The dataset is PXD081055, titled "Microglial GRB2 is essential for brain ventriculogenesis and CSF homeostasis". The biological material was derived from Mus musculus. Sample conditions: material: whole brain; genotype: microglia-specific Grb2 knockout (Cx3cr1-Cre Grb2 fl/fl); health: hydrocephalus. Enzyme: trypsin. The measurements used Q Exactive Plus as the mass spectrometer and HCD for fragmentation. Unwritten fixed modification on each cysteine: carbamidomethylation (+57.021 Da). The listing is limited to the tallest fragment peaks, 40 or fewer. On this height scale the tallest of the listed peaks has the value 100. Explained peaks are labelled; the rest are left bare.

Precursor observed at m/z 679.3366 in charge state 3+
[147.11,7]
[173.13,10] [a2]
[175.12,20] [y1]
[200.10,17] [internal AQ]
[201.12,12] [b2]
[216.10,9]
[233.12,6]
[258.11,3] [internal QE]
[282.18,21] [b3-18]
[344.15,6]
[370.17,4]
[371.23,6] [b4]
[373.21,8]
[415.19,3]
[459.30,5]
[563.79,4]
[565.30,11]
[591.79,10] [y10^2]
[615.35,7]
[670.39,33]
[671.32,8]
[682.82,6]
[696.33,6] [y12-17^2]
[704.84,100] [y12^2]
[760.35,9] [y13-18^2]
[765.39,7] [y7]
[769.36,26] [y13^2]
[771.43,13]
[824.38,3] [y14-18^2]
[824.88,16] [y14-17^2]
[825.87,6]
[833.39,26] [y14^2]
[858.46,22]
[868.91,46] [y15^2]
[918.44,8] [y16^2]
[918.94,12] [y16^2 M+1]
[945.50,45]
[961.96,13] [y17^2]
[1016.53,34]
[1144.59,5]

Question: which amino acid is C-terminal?
Arginine, written R.

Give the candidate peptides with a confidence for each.
LSVAQEPETCRPHSTPAR
Reliability: 99%